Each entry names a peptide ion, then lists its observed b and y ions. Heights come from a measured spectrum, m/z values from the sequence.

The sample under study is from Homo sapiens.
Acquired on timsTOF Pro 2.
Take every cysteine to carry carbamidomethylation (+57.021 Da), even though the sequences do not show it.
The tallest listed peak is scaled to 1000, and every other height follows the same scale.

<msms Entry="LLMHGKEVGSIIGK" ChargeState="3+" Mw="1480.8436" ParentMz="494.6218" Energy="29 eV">
<productMz>204.134 227.175 317.218 405.221 430.302 454.755 483.266 495.275 517.334 552.296 562.825 574.356 628.345 673.424 680.391 684.887 802.467 809.434 908.502 930.562 965.524 987.583 1052.556 1124.642</productMz>
<ab>1000 415 780 305 683 756 817 573 329 281 841 598 646 671 451 671 281 537 122 476 146 683 293 720</ab>
<annotation>"y2" "b2" "y3" "b7^2" "y4" "b8^2" "b9^2" "b4" "y5" "b5" "y11^2" "y6" "y12^2" "y7" "b6" "y13^2" "y8" "b7" "b8" "y9" "b9" "y10" "b10" "y11"</annotation>
</msms>

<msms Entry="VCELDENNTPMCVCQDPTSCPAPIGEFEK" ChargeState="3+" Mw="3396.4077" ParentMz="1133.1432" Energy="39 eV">
<productMz>423.224 494.261 502.233 552.266 574.276 609.288 617.260 617.792 716.842 746.303 774.356 819.425 890.462 918.401 974.388 987.515 1047.950 1075.436 1147.545 1161.997 1234.577 1269.542 1326.563 1335.625 1391.085 1432.678 1463.560 1562.628</productMz>
<ab>945 782 400 418 473 727 1000 818 964 655 964 418 182 400 200 600 473 509 182 400 400 509 491 382 491 400 618 545</ab>
<annotation>"y3" "y9^2" "b4" "y4" "y10^2" "y5" "b5" "y11^2" "y13^2" "b6" "y14^2" "y7" "y8" "y16^2" "b8" "y9" "y18^2" "b9" "y10" "y20^2" "y11" "y22^2" "y23^2" "y12" "y24^2" "y13" "b12" "b13"</annotation>
</msms>

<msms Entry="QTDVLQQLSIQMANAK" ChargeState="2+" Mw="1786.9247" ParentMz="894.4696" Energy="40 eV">
<productMz>345.140 403.230 444.209 534.270 557.293 662.329 685.352 775.413 813.410 862.445 975.529 1103.588 1231.646 1344.730</productMz>
<ab>648 796 1000 611 759 648 629 444 759 593 685 537 907 463</ab>
<annotation>"b3" "y4" "b4" "y5" "b5" "y6" "b6" "y7" "b7" "y8" "y9" "y10" "y11" "y12"</annotation>
</msms>

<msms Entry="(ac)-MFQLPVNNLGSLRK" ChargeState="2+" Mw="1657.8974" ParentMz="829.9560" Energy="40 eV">
<productMz>303.214 321.127 449.185 503.330 560.352 562.269 673.436 787.478 872.433 901.521 986.476 1000.590 1097.643 1099.560 1210.727 1243.614 1338.785 1485.854</productMz>
<ab>304 551 812 348 94 652 72 333 210 80 275 275 1000 80 145 275 167 72</ab>
<annotation>"y2" "b2" "b3" "y4" "y5" "b4" "y6" "y7" "b7" "y8" "b8" "y9" "y10" "b9" "y11" "b11" "y12" "y13"</annotation>
</msms>

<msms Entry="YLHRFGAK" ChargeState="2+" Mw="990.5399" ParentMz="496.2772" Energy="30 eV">
<productMz>414.214 422.240 570.315 578.341 715.400 717.383 828.484 845.442</productMz>
<ab>373 100 264 323 1000 186 209 146</ab>
<annotation>"b3" "y4" "b4" "y5" "y6" "b5" "y7" "b7"</annotation>
</msms>

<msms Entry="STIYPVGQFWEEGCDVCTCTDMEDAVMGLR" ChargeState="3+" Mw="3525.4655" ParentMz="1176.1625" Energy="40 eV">
<productMz>302.171 345.224 465.234 476.265 575.333 646.370 661.356 699.297 749.820 761.397 829.836 846.436 879.370 890.440 1021.481 1045.409 1109.931 1136.507 1174.452 1179.583 1237.555 1308.626 1341.026 1433.566 1437.668 1531.626</productMz>
<ab>274 155 524 286 322 345 631 322 1000 464 893 417 131 131 405 655 250 417 274 322 119 643 131 536 119 524</ab>
<annotation>"b3" "y3" "b4" "y4" "y5" "y6" "b6" "y12^2" "y13^2" "y7" "y14^2" "b8" "y15^2" "y8" "y9" "y18^2" "y19^2" "y10" "y20^2" "b10" "y11" "b11" "y22^2" "y24^2" "b12" "y26^2"</annotation>
</msms>

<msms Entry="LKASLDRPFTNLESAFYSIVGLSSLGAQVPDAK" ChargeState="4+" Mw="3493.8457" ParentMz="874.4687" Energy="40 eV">
<productMz>218.150 430.230 529.298 622.343 657.357 671.372 728.394 785.415 822.441 895.975 898.499 977.507 985.531 1021.023 1070.052 1072.563 1127.099 1129.636 1155.610 1185.647 1242.669 1243.679 1341.737 1384.237 1533.319</productMz>
<ab>889 833 167 1000 194 861 153 736 667 653 292 653 417 639 472 153 292 847 569 667 139 139 306 139 139</ab>
<annotation>"y2" "y4" "y5" "b11^2" "y6" "y14^2" "y7" "y8" "b15^2" "b16^2" "y9" "b17^2" "y10" "b18^2" "y21^2" "y11" "b20^2" "b10" "b21^2" "y12" "y13" "b11" "y14" "b26^2" "b29^2"</annotation>
</msms>

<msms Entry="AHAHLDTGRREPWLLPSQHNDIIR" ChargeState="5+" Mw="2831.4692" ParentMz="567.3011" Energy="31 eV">
<productMz>280.140 384.212 401.287 417.199 491.757 516.314 530.283 540.283 558.294 630.357 653.367 767.416 877.466 895.474 982.506 1079.559</productMz>
<ab>283 183 200 342 333 492 392 283 200 1000 208 183 217 208 192 108</ab>
<annotation>"b3" "y6^2" "y3" "b4" "y8^2" "y4" "b5" "y9^2" "b10^2" "y5" "y11^2" "y6" "b15^2" "y7" "y8" "y9"</annotation>
</msms>

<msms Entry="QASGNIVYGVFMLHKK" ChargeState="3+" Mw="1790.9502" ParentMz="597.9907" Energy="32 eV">
<productMz>275.208 402.233 412.267 451.768 458.199 525.351 561.810 571.283 656.391 667.886 670.352 803.460 959.549 1122.613 1221.681</productMz>
<ab>349 506 313 530 494 422 819 241 133 1000 133 759 410 410 241</ab>
<annotation>"y2" "y6^2" "y3" "y7^2" "b5" "y4" "y9^2" "b6" "y5" "y11^2" "b7" "y6" "y8" "y9" "y10"</annotation>
</msms>

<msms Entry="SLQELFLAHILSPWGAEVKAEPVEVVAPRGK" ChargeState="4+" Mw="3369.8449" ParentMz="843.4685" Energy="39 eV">
<productMz>329.182 363.735 428.256 457.288 458.225 520.282 528.325 571.309 576.824 626.356 627.394 676.882 690.404 718.377 726.462 804.459 818.448 839.978 855.505 868.489 902.498 954.573 961.528 996.533 1010.055 1039.557 1051.626 1053.571 1060.581 1110.113 1152.641 1166.655 1180.668 1235.184 1251.706 1258.681 1265.725 1327.245 1352.757 1372.737</productMz>
<ab>115 1000 317 529 471 586 846 635 644 721 336 356 202 375 798 250 481 96 202 510 221 96 461 692 356 106 96 115 500 202 106 96 115 519 192 96 231 106 365 260</ab>
<annotation>"b3" "y7^2" "y8^2" "y4" "b4" "b9^2" "y5" "b5" "b10^2" "y12^2" "y6" "b12^2" "y13^2" "b6" "y7" "y15^2" "b14^2" "y16^2" "y8" "y17^2" "b8" "y9" "y18^2" "b18^2" "y19^2" "b9" "y10" "y20^2" "b19^2" "y21^2" "b10" "y22^2" "y11" "y23^2" "y12" "b23^2" "b11" "y25^2" "b12" "b25^2"</annotation>
</msms>